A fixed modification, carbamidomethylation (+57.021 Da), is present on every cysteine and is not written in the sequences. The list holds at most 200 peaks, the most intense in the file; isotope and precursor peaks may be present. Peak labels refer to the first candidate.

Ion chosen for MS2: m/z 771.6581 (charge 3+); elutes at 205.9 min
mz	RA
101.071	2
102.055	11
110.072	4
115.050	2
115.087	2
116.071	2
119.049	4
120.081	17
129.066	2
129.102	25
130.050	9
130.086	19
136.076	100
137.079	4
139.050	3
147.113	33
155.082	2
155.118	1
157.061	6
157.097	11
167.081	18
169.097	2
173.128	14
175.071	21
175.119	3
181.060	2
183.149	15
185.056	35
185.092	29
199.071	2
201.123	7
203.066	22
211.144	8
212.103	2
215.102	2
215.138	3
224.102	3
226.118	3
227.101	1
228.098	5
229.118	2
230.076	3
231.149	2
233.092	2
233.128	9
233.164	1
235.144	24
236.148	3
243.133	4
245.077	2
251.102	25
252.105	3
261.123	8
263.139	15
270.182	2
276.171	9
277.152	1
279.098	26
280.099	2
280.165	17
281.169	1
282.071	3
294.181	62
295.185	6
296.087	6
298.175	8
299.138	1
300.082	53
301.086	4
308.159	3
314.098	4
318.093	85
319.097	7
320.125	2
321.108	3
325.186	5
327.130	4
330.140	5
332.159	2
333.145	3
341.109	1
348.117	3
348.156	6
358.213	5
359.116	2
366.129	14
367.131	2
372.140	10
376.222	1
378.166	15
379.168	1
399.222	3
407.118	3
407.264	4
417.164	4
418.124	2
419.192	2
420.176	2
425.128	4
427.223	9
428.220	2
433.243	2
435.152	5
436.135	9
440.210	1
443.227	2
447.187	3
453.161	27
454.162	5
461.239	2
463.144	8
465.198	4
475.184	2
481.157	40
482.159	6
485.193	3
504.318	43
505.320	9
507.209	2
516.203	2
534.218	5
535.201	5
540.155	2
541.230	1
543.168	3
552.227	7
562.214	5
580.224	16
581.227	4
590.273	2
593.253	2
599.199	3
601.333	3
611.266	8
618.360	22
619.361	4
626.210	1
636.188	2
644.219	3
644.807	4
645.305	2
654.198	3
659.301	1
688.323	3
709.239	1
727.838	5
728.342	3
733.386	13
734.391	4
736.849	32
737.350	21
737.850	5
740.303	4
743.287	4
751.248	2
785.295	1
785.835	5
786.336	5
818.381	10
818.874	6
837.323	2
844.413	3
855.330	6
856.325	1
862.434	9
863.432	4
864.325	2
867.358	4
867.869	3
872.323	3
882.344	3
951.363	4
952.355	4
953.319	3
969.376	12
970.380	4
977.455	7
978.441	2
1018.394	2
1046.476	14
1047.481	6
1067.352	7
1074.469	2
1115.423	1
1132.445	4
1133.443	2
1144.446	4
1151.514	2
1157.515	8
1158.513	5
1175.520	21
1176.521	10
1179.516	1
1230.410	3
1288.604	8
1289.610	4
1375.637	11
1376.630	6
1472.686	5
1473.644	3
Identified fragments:
  147.11 y1 +K
  294.18 y2 +F
  407.26 y3 +I
  504.32 y4 +P
  618.36 y5 +N
  733.39 y6 +D
  862.43 y7 +E
  977.46 y8 +D
  1144.45 y9 +S[+79.9663]
  785.84 y13^2
  203.07 b2 +DS
  318.09 b3 +D
  481.16 b4 +Y
  580.22 b5 +V
  743.29 b6 +Y
  129.10 y1-H2O
  130.09 y1-NH3
  276.17 y2-H2O
  277.15 y2-NH3
  601.33 y5-NH3
  844.41 y7-H2O
  1046.48 y9-H3PO4
  1175.52 y10-H3PO4
  1288.60 y11-H3PO4
  644.81 y11-H3PO4^2
  1375.64 y12-H3PO4
  688.32 y12-H3PO4^2
  1472.69 y13-H3PO4
  736.85 y13-H3PO4^2
  818.38 y14-H3PO4^2
  185.06 b2-H2O
  300.08 b3-H2O
  463.14 b4-H2O
  562.21 b5-H2O
  175.07 a2
  453.16 a4
  552.23 a5
  157.10 internal-PS-CO
  167.08 internal-PS-H2O
  173.13 internal-SL-CO
  183.15 internal-PI-CO
  185.09 internal-PS
  201.12 internal-SL
  211.14 internal-PI
  212.10 internal-NP
  215.14 internal-LE-CO
  230.08 internal-DN
  233.13 internal-YP-CO
  235.14 internal-YV-CO
  243.13 internal-LE
  245.08 internal-DE
  251.10 internal-DY-CO
  261.12 internal-YP
  263.14 internal-YV
  279.10 internal-DY
  280.17 internal-PSL-H2O
  298.18 internal-PSL
  325.19 internal-NPI
  327.13 internal-DNP
  341.11 internal-EDN-H2O
  348.12 internal-SDY-H2O
  348.16 internal-YPS
  358.21 internal-PIF
  359.12 internal-EDN
  366.13 internal-SDY
  378.17 internal-DYV
  440.21 internal-DNPI
  461.24 internal-YPSL
  465.20 internal-SDYV
  541.23 internal-DYVY
  709.24 internal-PSLES[+79.9663]D
  102.06 imm E
  120.08 imm F
  136.08 imm Y
  137.08 imm Y 13C
  236.15 internal-YV-CO 13C
  252.11 internal-DY-CO 13C
  280.10 internal-DY 13C
  281.17 internal-PSL-H2O 13C
  295.19 y2 13C
  301.09 b3-H2O 13C
  319.10 b3 13C
  367.13 internal-SDY 13C
  379.17 internal-DYV 13C
  454.16 a4 13C
  482.16 b4 13C
  505.32 y4 13C
  581.23 b5 13C
  619.36 y5 13C
  645.31 y11-H3PO4^2 13C
  734.39 y6 13C
  737.35 y13-H3PO4^2 13C
  737.85 y13-H3PO4^2 13C2
  786.34 y13^2 13C
  863.43 y7 13C
  1047.48 y9-H3PO4 13C
  1176.52 y10-H3PO4 13C
  1289.61 y11-H3PO4 13C
  1376.63 y12-H3PO4 13C
What it could be:
* DSDYVYPSLES[+79.9663]DEDNPIFK (almost certain)
Modifications: phosphorylation on S11 | Calculated mass: 2311.9410 Da | Precursor mass error: +5.0 ppm | Share of listed intensity explained: 79% | Protein: Lysine-specific demethylase PHF2 (PHF2, O75151) | Location: 872-890 | Species: Homo sapiens

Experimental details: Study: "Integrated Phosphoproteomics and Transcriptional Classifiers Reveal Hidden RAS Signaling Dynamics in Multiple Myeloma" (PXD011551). Sample organism: Homo sapiens. Phosphoproteomics of human multiple myeloma cell lines to study RAS-related signaling. Here two lines, MM.1S and AMO-1, are profiled in three biological replicates each, label-free. Sample conditions: health: multiple myeloma; strain: AMO-1; extract: phosphopeptide enrichment (Fe3+-IMAC). The proteins had been digested by trypsin. The instrument in this experiment was Q Exactive Plus; ions were fragmented by HCD.